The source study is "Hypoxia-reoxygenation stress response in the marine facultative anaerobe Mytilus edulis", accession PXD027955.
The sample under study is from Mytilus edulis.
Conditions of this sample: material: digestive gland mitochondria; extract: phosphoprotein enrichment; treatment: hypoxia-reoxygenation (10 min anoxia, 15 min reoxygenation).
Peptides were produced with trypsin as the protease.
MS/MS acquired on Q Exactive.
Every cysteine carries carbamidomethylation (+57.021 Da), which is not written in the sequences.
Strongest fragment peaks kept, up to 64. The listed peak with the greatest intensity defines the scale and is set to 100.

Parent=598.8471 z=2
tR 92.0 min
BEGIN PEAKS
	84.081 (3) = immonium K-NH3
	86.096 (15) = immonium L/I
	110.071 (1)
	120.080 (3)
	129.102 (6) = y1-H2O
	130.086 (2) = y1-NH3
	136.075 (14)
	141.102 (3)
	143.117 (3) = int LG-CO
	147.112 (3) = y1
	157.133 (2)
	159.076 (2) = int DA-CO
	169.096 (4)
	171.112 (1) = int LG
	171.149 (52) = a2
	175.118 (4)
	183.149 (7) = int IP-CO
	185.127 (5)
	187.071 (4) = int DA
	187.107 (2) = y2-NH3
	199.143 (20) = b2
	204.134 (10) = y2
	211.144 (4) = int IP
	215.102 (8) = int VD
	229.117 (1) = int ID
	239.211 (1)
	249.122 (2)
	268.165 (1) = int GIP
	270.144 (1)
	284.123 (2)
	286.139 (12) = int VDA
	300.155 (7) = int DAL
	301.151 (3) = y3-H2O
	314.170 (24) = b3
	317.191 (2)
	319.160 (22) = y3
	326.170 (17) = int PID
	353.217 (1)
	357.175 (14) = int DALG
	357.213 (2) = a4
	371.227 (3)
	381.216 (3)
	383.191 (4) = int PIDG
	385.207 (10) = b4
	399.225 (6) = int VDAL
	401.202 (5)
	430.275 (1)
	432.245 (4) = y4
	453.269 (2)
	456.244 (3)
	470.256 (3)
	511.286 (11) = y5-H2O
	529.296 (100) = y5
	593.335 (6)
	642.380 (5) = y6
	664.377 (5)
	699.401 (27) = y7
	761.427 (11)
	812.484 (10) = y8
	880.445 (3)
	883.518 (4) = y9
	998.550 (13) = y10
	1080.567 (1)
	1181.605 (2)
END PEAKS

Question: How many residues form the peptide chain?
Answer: Peptide length = 12 residues.

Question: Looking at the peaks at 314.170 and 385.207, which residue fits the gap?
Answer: The distance between the peaks is 71.037, which fits the residue mass of alanine (A), 71.037.

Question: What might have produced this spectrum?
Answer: VVDALGIPIDGK (confident)
Further peaks fit a co-eluting peptide: LAEMPADSGYPAYLAAR, 3+, precursor 599.29. Ions: y1 = 175.118, b2 = 185.127, y3 = 317.191, y4 = 430.275, y5 = 593.335, y6 = 664.377, y7 = 761.427